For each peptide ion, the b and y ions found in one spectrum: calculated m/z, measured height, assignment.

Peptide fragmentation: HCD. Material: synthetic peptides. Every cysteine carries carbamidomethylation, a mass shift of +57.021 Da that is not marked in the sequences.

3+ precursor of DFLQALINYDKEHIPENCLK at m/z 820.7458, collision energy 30
picco 147.113: 6.4 y1
picco 260.197: 3.5 y2
picco 263.103: 73.6 b2
picco 376.187: 24.1 b3
picco 380.687: 1.8 y6++
picco 420.228: 3.4 y3
picco 504.245: 7.2 b4
picco 505.758: 1.5 y8++
picco 534.270: 8.6 y4
picco 575.282: 20.0 b5
picco 634.327: 6.3 y10++
picco 663.313: 4.7 y5
picco 688.366: 7.1 b6
picco 691.840: 3.1 y11++
picco 760.366: 100.0 y6
picco 773.372: 5.3 y12++
picco 794.394: 10.3 b13++
picco 801.451: 1.4 b7
picco 830.393: 28.4 y13++
picco 873.450: 10.9 y7
picco 886.935: 31.3 y14++
picco 943.477: 34.6 y15++
picco 978.996: 54.2 y16++
picco 1010.509: 7.7 y8
picco 1043.025: 19.4 y17++
picco 1099.567: 10.3 y18++
picco 1139.551: 5.1 y9
picco 1267.646: 3.8 y10
picco 1382.673: 2.3 y11
picco 1450.721: 1.9 b12
picco 1659.780: 2.2 y13

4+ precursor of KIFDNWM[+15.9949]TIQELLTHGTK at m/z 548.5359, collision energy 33
picco 147.113: 24.5 y1
picco 221.624: 3.1 y4++
picco 242.186: 13.9 b2
picco 248.160: 7.0 y2
picco 272.148: 10.0 y5++
picco 305.182: 38.3 y3
picco 328.690: 8.1 y6++
picco 385.232: 14.3 y7++
picco 389.255: 14.6 b3
picco 402.706: 6.9 b6++
picco 442.241: 43.2 y4
picco 449.753: 8.1 y8++
picco 476.223: 3.2 b7++
picco 504.282: 18.3 b4
picco 513.783: 27.4 y9++
picco 525.273: 8.8 y13+++
picco 543.289: 100.0 y5
picco 570.325: 21.9 y10++
picco 583.289: 6.5 b9++
picco 618.325: 29.7 b5
picco 620.848: 34.1 y11++
picco 656.373: 86.8 y6
picco 694.366: 21.1 y12++
picco 769.457: 50.6 y7
picco 804.404: 39.6 b6
picco 898.499: 56.3 y8
picco 951.439: 7.8 b7
picco 1026.558: 42.2 y9
picco 1052.487: 6.7 b8
picco 1139.642: 6.4 y10

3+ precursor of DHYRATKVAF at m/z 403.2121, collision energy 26
picco 166.086: 97.0 y1
picco 237.123: 29.0 y2
picco 253.093: 47.8 b2
picco 286.632: 7.9 b4++
picco 396.740: 7.0 y7++
picco 416.156: 4.0 b3
picco 436.722: 32.6 b7++
picco 478.272: 100.0 y8++
picco 486.257: 40.5 b8++
picco 521.775: 54.5 b9++
picco 546.801: 10.8 y9++
picco 744.342: 6.3 b6
picco 872.437: 8.4 b7

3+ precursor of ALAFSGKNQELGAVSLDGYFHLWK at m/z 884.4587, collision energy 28
picco 147.113: 15.4 y1
picco 185.128: 55.4 b2
picco 256.166: 55.7 b3
picco 333.192: 36.2 y2
picco 403.234: 12.9 b4
picco 446.276: 17.2 y3
picco 459.246: 4.4 b9++
picco 475.748: 13.1 y7++
picco 490.266: 9.5 b5
picco 523.767: 28.9 b10++
picco 533.261: 11.8 y8++
picco 547.287: 3.7 b6
picco 580.309: 16.9 b11++
picco 583.335: 21.3 y4
picco 589.803: 10.8 y9++
picco 608.820: 61.4 b12++
picco 633.319: 27.9 y10++
picco 644.338: 56.1 b13++
picco 675.382: 4.0 b7
picco 682.854: 22.0 y11++
picco 693.872: 10.7 b14++
picco 718.372: 3.9 y12++
picco 730.404: 15.5 y5
picco 737.388: 14.1 b15++
picco 746.883: 13.0 y13++
picco 803.425: 9.0 y14++
picco 893.467: 10.7 y6
picco 917.484: 10.0 b9
picco 950.488: 46.0 y7
picco 961.486: 5.9 b19++
picco 988.997: 4.9 y17++
picco 1046.526: 30.3 b10
picco 1065.515: 65.5 y8
picco 1081.555: 11.1 y19++
picco 1103.550: 17.3 b21++
picco 1125.071: 19.4 y20++
picco 1159.611: 15.6 b11
picco 1160.092: 8.0 b22++
picco 1178.599: 34.4 y9
picco 1198.605: 15.4 y21++
picco 1216.632: 10.9 b12
picco 1234.124: 21.9 y22++
picco 1265.631: 100.0 y10
picco 1287.669: 25.8 b13
picco 1364.700: 23.5 y11
picco 1386.738: 8.1 b14
picco 1435.737: 5.8 y12
picco 1492.758: 19.3 y13

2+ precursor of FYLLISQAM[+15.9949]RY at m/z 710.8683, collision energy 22
picco 182.081: 1.8 y1
picco 311.139: 46.8 b2
picco 338.182: 10.2 y2
picco 424.223: 60.3 b3
picco 442.718: 2.1 y7++
picco 485.218: 10.9 y3
picco 499.260: 2.5 y8++
picco 537.307: 51.5 b4
picco 555.802: 16.9 y9++
picco 556.255: 16.2 y4
picco 620.331: 17.4 b10++
picco 637.334: 2.8 y10++
picco 650.391: 30.2 b5
picco 684.313: 17.7 y5
picco 737.423: 4.8 b6
picco 771.345: 100.0 y6
picco 865.482: 3.5 b7
picco 884.429: 63.9 y7
picco 936.519: 3.5 b8
picco 997.514: 33.7 y8
picco 1083.554: 3.3 b9
picco 1110.598: 23.4 y9
picco 1239.655: 0.9 b10
picco 1273.661: 0.8 y10

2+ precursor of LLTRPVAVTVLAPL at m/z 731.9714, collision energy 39
picco 132.102: 0.9 y1
picco 227.175: 3.4 b2
picco 229.155: 100.0 y2
picco 300.192: 4.9 y3
picco 328.223: 0.3 b3
picco 376.245: 1.2 b7++
picco 425.779: 2.7 b8++
picco 476.303: 5.1 b9++
picco 484.324: 5.3 b4
picco 525.837: 0.3 b10++
picco 680.445: 2.2 b6
picco 751.482: 6.9 b7
picco 850.551: 7.0 b8
picco 951.599: 14.9 b9
picco 1050.667: 16.8 b10
picco 1163.751: 11.5 b11
picco 1234.788: 13.0 b12

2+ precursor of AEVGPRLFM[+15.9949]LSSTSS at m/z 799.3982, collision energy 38
picco 106.050: 10.5 y1
picco 193.082: 43.2 y2
picco 201.087: 100.0 b2
picco 294.130: 6.0 y3
picco 300.155: 21.4 b3
picco 357.177: 7.1 b4
picco 362.211: 2.5 b7++
picco 381.162: 2.3 y4
picco 435.745: 5.4 b8++
picco 509.263: 16.7 b9++
picco 610.331: 17.1 b6
picco 723.415: 10.7 b7
picco 870.483: 28.5 b8
picco 1017.519: 46.0 b9
picco 1130.603: 8.1 b10
picco 1217.635: 7.5 b11
picco 1241.620: 3.1 y11
picco 1298.641: 3.4 y12
picco 1304.667: 3.6 b12

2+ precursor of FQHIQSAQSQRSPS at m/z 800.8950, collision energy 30
picco 203.103: 6.8 y2
picco 276.134: 8.3 b2
picco 290.135: 2.1 y3
picco 413.193: 69.7 b3
picco 446.236: 6.6 y4
picco 526.277: 22.5 b4
picco 538.260: 0.7 y10++
picco 574.294: 4.8 y5
picco 654.336: 17.8 b5
picco 656.331: 7.5 b11++
picco 661.326: 15.1 y6
picco 663.331: 100.0 y12++
picco 699.847: 13.2 b12++
picco 727.361: 3.8 y13++
picco 741.368: 4.1 b6
picco 748.374: 1.2 b13++
picco 789.385: 11.5 y7
picco 812.405: 4.2 b7
picco 860.422: 15.5 y8
picco 940.464: 5.0 b8
picco 947.454: 34.5 y9
picco 1027.496: 1.6 b9
picco 1075.513: 62.9 y10
picco 1155.554: 1.3 b10
picco 1188.597: 34.0 y11
picco 1311.655: 1.1 b11
picco 1325.656: 16.2 y12
picco 1398.687: 1.0 b12

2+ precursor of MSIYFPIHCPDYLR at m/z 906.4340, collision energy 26
picco 175.119: 7.9 y1
picco 219.080: 6.9 b2
picco 332.164: 17.4 b3
picco 451.266: 13.3 y3
picco 480.721: 6.7 y7++
picco 495.227: 13.2 b4
picco 585.790: 34.8 y9++
picco 642.296: 4.5 b5
picco 659.324: 30.9 y10++
picco 663.346: 14.5 y5
picco 739.348: 2.9 b6
picco 740.856: 12.1 y11++
picco 797.398: 7.1 y12++
picco 823.377: 15.3 y6
picco 840.914: 3.6 y13++
picco 960.436: 19.7 y7
picco 989.491: 4.1 b8
picco 1073.520: 8.9 y8
picco 1149.522: 8.1 b9
picco 1170.572: 100.0 y9
picco 1317.641: 16.8 y10
picco 1361.602: 8.4 b11
picco 1480.704: 9.8 y11
picco 1637.749: 2.7 b13

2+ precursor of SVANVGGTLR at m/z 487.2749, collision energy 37
picco 175.119: 23.9 y1
picco 187.108: 49.5 b2
picco 258.145: 9.4 b3
picco 288.203: 10.8 y2
picco 372.188: 4.6 b4
picco 389.251: 2.5 y3
picco 446.272: 13.5 y4
picco 471.256: 2.4 b5
picco 503.294: 100.0 y5
picco 528.278: 1.9 b6
picco 602.362: 33.1 y6
picco 716.405: 37.2 y7
picco 787.442: 90.1 y8
picco 886.510: 0.9 y9